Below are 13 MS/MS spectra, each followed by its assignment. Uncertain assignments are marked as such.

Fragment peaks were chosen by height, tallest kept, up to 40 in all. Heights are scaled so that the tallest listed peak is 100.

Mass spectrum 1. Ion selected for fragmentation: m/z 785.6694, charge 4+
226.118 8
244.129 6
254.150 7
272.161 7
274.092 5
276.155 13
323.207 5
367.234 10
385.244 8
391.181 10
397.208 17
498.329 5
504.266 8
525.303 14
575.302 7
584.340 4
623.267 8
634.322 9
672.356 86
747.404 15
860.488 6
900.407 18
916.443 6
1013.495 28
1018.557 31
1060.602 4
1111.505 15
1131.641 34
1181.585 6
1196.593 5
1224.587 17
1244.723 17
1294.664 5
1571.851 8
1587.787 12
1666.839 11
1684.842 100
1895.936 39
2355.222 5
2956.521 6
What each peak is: 276.155 (y2 +KE) | 391.181 (y3 +D) | 504.266 (y4 +L) | 575.302 (y5 +A) | 672.356 (y6 +P) | 1587.787 (y13) | 1684.842 (y14 +P) | 1895.936 (y16 +PN) | 272.161 (b3 +ALS) | 385.244 (b4 +L) | 498.329 (b5 +I) | 1018.557 (b9) | 1131.641 (b10 +L) | 1244.723 (b11 +L) | 2355.222 (b20) | 1666.839 (y14-H2O) | 254.150 (b3-H2O) | 367.234 (b4-H2O) | 244.129 (internal KD) | 323.207 (internal PPK) | 397.208 (internal PALD) | 525.303 (internal PALDK)
Best candidate: ALSLIYNKDLLPNPPKTW[+31.9898]EEIPALDKE
Probability correct: 0.80
Competing matches: something else (0.20)

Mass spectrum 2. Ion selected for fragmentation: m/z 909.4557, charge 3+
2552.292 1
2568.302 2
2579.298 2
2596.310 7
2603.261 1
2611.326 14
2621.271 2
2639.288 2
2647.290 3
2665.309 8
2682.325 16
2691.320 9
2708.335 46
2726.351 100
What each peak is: 2611.326 (y24) | 2726.351 (precursor)
Best candidate: DGGIIRRTKRKGEGYSNPNEGATVE and a sodium ion in place of a proton (+21.982 Da), position not fixed by the fragments
Probability correct: 0.40
Competing matches: something else (0.60)

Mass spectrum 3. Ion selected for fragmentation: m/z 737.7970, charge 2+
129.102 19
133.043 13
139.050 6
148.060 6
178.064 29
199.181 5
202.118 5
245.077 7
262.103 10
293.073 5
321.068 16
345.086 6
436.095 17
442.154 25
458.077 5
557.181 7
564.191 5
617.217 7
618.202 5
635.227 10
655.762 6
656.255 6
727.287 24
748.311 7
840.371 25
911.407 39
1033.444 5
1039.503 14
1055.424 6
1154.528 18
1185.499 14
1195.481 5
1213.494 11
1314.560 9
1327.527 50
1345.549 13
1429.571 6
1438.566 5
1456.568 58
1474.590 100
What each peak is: 148.060 (y1 +E) | 262.103 (y2 +N) | 557.181 (y5 +D[+21.9819]SA) | 727.287 (y7 +GL) | 840.371 (y8 +L) | 911.407 (y9 +A) | 1039.503 (y10 +K) | 1154.528 (y11 +D) | 1314.560 (y12 +C[+57.0215]) | 321.068 (b2 +C[+57.0215]C[+57.0215]) | 436.095 (b3 +D) | 564.191 (b4 +K) | 635.227 (b5 +A) | 748.311 (b6 +L) | 1055.424 (b9 +GLD[+21.9819]) | 1213.494 (b11 +SA) | 1327.527 (b12 +N) | 245.077 (y2-NH3) | 617.217 (b5-H2O) | 618.202 (b5-NH3) | 1195.481 (b11-H2O) | 655.762 (b12-NH3++) | 133.043 (a1) | 293.073 (a2) | 1185.499 (a11) | 1474.590 (precursor)
Best candidate: C[+57.0215]C[+57.0215]DKALGLDSANE and a sodium ion in place of a proton (+21.982 Da), position not fixed by the fragments
Probability correct: 0.90
Source protein: Peptidyl-prolyl cis-trans isomerase FKBP5 (FKBP5, Q13451)

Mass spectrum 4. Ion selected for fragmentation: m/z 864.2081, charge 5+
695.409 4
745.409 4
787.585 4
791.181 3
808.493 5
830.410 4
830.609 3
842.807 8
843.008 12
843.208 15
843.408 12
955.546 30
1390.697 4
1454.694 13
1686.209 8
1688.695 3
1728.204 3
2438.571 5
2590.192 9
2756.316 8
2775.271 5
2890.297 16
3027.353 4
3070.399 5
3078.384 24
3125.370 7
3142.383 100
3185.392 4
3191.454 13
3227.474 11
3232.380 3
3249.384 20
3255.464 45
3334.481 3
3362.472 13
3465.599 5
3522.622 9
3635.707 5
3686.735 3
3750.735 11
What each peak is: 745.409 (y7) | 955.546 (y9 +PI) | 2756.316 (y25) | 3249.384 (b28) | 3362.472 (b29 +I) | 3232.380 (b28-NH3) | 3334.481 (a29)
Best candidate: IHLEGRC[+57.0215]GGRM[+31.9898]FDC[+57.0215]RDVAFTVGEGEDHDIPIGIDKALE
Probability correct: 0.30
Competing matches: something else (0.70)

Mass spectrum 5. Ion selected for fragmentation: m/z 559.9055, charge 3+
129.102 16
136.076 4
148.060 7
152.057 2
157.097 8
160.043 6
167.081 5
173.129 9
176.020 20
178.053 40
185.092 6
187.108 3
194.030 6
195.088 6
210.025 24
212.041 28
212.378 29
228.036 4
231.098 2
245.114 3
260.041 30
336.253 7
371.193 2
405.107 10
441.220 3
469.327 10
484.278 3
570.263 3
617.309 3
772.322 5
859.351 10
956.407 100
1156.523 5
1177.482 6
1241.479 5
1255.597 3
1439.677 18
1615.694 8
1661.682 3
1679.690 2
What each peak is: 148.060 (y1 +E) | 441.220 (y3 +HR) | 570.263 (y4 +E) | 772.322 (y6 +SD) | 859.351 (y7 +S) | 956.407 (y8 +P) | 1156.523 (y10 +SI) | 1255.597 (y11 +V) | 1439.677 (y13 +PS) | 405.107 (b4-H2O) | 371.193 (internal PSVS) | 484.278 (internal PSVSI)
Best candidate: SC[+47.9847]PSVSIPSSDEHRE
Probability correct: 0.85
Competing matches: something else (0.15)
Chemical formula: C65H104N20O30S | Calculated monoisotopic mass: 1676.6948 Da | Precursor error: -0.1 ppm | Source protein: Serine/threonine-protein kinase Sgk3 (SGK3, Q96BR1) | Order not shown by the fragments: S1-C2, P3-S4, S6-I7, S10-D11, H13-R14

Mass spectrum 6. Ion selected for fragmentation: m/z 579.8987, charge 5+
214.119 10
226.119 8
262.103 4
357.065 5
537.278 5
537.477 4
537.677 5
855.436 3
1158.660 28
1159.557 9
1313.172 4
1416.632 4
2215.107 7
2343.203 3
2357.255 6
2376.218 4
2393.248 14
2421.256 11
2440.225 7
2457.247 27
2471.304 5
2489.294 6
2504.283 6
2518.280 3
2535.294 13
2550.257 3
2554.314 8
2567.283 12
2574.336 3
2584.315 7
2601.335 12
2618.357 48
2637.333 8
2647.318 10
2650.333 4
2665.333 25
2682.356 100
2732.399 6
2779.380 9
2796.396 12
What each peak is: 262.103 (y2 +NE) | 855.436 (y7) | 2215.107 (y18) | 2343.203 (y19 +K) | 2457.247 (y20 +N) | 2682.356 (y22 +PQ) | 537.278 (y22^5) | 2796.396 (y23 +N) | 214.119 (b2 +VN) | 2393.248 (y20-CH4SO) | 2440.225 (y20-NH3) | 2567.283 (y21-H2O) | 2618.357 (y22-CH4SO) | 2665.333 (y22-NH3) | 2732.399 (y23-CH4SO) | 2779.380 (y23-NH3) | 226.119 (internal PQ) | 537.477 (y22^5 M+1) | 537.677 (y22^5 M+2)
Best candidate: VNPQNKAARLQISM[+15.9949]C[+57.0215]QK[+57.0215]KAKEHNE
Probability correct: 0.20
Competing matches: VNPQNK[+57.0215]AARLQISM[+15.9949]C[+57.0215]QKKAKEHNE (0.10); something else (0.70)
The site of the modification is ambiguous.

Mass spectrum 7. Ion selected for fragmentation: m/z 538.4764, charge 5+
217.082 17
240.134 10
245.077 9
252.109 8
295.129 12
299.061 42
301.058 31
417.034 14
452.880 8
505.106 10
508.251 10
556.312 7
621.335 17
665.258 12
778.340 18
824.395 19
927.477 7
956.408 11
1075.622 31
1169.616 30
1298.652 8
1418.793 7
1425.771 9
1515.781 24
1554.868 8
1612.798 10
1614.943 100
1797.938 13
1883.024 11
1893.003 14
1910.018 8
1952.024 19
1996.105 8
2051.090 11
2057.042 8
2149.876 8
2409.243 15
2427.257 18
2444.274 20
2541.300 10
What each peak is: 665.258 (y5) | 778.340 (y6 +L) | 2444.274 (y20) | 245.077 (b2 +DE) | 1169.616 (b10) | 1298.652 (b11 +E) | 1797.938 (b15) | 2427.257 (b20) | 2541.300 (b21 +N) | 2057.042 (y17-H2O) | 1893.003 (b16-H2O) | 2409.243 (b20-H2O) | 217.082 (a2)
Best candidate: DEKLQGK[+28.0313]INDEDKQKILDKC[+57.0215]NE
Probability correct: 0.20
Competing matches: DEK[+28.0313]LQGKINDEDKQKILDKC[+57.0215]NE (0.15); something else (0.65)
The site of the modification is ambiguous.

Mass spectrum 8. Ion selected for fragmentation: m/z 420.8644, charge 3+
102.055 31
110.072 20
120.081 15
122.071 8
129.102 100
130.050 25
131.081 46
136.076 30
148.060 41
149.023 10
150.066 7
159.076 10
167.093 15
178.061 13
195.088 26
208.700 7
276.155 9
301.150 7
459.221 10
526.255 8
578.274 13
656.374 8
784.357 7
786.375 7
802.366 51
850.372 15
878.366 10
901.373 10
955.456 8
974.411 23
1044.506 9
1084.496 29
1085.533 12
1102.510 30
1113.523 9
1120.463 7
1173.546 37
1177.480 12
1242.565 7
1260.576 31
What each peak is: 148.060 (y1 +E) | 802.366 (y6) | 974.411 (y8 +GD) | 1102.510 (y9 +K) | 1173.546 (y10 +A) | 159.076 (b2 +SA) | 459.221 (b5 +KGD) | 901.373 (b8 +FE[+37.9469]K) | 1113.523 (b10 +VL) | 130.050 (y1-H2O) | 784.357 (y6-H2O) | 1084.496 (y9-H2O) | 578.274 (y10-H2O++) | 131.081 (a2) | 1085.533 (a10) | 1260.576 (precursor) | 301.150 (internal KGD) | 102.055 (E immonium) | 120.081 (F immonium)
Best candidate: SAKGDFEKVLE, carrying a calcium ion in place of two protons (+37.947 Da) at an undetermined site
Probability correct: 0.90
Source protein: Peptidyl-prolyl cis-trans isomerase FKBP5 (FKBP5, Q13451)

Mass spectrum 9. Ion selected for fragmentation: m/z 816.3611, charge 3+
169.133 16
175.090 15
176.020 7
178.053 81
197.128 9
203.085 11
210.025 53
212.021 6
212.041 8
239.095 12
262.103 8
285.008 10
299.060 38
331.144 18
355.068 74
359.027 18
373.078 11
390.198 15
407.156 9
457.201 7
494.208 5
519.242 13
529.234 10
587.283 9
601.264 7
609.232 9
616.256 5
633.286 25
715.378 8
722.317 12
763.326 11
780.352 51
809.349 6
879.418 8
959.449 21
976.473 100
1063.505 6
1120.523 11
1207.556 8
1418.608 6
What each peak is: 262.103 (y2 +NE) | 390.198 (y3 +K) | 519.242 (y4 +E) | 633.286 (y5 +N) | 780.352 (y6 +F) | 879.418 (y7 +V) | 976.473 (y8 +P) | 1063.505 (y9 +S) | 1120.523 (y10 +G) | 1207.556 (y11 +S) | 203.085 (b2 +AM) | 331.144 (b3 +Q) | 494.208 (b4 +Y) | 609.232 (b5 +D) | 722.317 (b6 +L) | 809.349 (b7 +S) | 616.256 (y5-NH3) | 763.326 (y6-NH3) | 959.449 (y8-NH3) | 1418.608 (y14-H2O) | 175.090 (a2) | 169.133 (internal PV-CO) | 197.128 (internal PV) | 407.156 (internal QYD) | 587.283 (internal PVFNE) | 715.378 (internal PVFNEK)
Best candidate: AMQYDLSTTGGN[+0.9840]SGSPVFNEKNE
Probability correct: 0.90
Chemical formula: C102H155N27O41S | Calculated monoisotopic mass: 2446.0594 Da | Precursor error: +0.8 ppm | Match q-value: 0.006 | Source protein: Glutamyl endopeptidase (sspA, P0C1U8) | Order not shown by the fragments: A1-M2, T8-N12, N22-E23

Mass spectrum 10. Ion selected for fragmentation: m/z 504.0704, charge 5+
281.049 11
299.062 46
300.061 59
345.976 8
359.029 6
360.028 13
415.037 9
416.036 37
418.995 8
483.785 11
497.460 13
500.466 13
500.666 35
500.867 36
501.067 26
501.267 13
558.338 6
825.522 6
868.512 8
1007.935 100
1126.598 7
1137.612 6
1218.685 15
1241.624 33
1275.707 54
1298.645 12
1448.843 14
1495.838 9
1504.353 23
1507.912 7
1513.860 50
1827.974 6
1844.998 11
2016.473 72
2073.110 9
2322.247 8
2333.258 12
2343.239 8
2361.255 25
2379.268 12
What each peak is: 1275.707 (y10) | 868.512 (b7) | 1126.598 (b9 +EE) | 1241.624 (b10 +D) | 500.466 (precursor-H2O^5) | 500.666 (precursor-NH3^5) | 500.867 (precursor-NH3^5 M+1) | 501.067 (precursor-NH3^5 M+2) | 501.267 (precursor-NH3^5 M+3)
Best candidate: ARIRQKDEEDKARFRGIFSH[+57.0215]
Probability correct: 0.15
Competing matches: ARIRQKDEEDK[+57.0215]ARFRGIFSH (0.15); something else (0.70)
The site of the modification is ambiguous.

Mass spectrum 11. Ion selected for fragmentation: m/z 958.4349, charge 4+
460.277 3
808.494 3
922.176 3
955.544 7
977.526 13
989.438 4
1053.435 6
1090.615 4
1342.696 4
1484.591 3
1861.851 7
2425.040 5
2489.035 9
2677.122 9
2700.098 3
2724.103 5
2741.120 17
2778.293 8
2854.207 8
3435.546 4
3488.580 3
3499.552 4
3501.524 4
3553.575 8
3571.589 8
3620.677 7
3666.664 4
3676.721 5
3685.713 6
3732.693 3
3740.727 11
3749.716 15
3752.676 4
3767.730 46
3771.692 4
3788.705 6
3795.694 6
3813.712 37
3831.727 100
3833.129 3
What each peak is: 460.277 (y4) | 977.526 (y9) | 1090.615 (y10 +I) | 1342.696 (y12 +HD) | 2778.293 (y25) | 1053.435 (b9) | 1484.591 (b12 +C[+57.0215]RD) | 2489.035 (b22) | 2741.120 (b24 +HD) | 2854.207 (b25 +I) | 3499.552 (b31) | 989.438 (b9-CH4SO) | 2425.040 (b22-CH4SO) | 2677.122 (b24-CH4SO) | 2724.103 (b24-NH3) | 3435.546 (b31-CH4SO) | 3553.575 (b32-NH3) | 3666.664 (b33-NH3)
Best candidate: GRC[+57.0215]GGRM[+15.9949]FDC[+57.0215]RDVAFTVGEGEDHDIPIGIDKALE with a sodium ion in place of a proton (+21.982 Da) (unlocalised)
Probability correct: 0.40
Competing matches: something else (0.60)

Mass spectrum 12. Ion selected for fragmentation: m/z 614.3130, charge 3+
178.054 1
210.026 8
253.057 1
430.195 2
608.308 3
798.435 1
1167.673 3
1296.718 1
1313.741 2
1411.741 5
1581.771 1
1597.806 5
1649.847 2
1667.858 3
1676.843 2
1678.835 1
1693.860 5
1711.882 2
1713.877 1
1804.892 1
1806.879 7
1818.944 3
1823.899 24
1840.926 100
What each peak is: 430.195 (y3 +FLE[+21.9819]) | 1597.806 (y13) | 798.435 (b6) | 1167.673 (b10) | 1296.718 (b11 +E) | 1411.741 (b12 +D) | 608.308 (precursor-H2O+++) | 1840.926 (precursor)
Best candidate: KDRQNRLGAKEDFLE + a sodium ion in place of a proton (+21.982 Da) (site open)
Probability correct: 0.40
Competing matches: something else (0.60)

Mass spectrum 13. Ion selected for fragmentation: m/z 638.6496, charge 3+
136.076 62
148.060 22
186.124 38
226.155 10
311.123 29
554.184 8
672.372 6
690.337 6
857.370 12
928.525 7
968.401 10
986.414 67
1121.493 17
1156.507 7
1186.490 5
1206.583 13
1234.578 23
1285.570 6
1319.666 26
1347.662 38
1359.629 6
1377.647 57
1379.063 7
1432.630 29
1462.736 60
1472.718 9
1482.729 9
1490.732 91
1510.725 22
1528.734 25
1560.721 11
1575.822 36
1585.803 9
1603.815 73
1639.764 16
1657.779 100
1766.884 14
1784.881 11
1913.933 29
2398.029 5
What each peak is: 148.060 (y1 +E) | 311.123 (y2 +Y) | 986.414 (y8) | 1285.570 (y11 +GIE) | 1432.630 (y12 +F) | 1560.721 (y13 +K) | 1657.779 (y14 +P) | 928.525 (b9) | 1377.647 (b13) | 1490.732 (b14 +L) | 1603.815 (b15 +I) | 1766.884 (b16 +Y) | 968.401 (y8-H2O) | 1639.764 (y14-H2O) | 1359.629 (b13-H2O) | 1472.718 (b14-H2O) | 1585.803 (b15-H2O) | 1462.736 (a14) | 1575.822 (a15) | 1913.933 (precursor) | 186.124 (internal GK) | 226.155 (internal KP) | 672.372 (internal PKFGIE) | 136.076 (Y immonium)
Best candidate: AGKPKFGIEPNAELIYE and a calcium ion in place of two protons (+37.947 Da), position not fixed by the fragments
Probability correct: 0.90
Source protein: Peptidyl-prolyl cis-trans isomerase FKBP5 (FKBP5, Q13451)

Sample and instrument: Organism of origin: Homo sapiens. The sample was digested using Glu-C. The peptides were measured on Q Exactive. Fragment m/z values are singly charged equivalents where a charge could be assigned, and as recorded otherwise.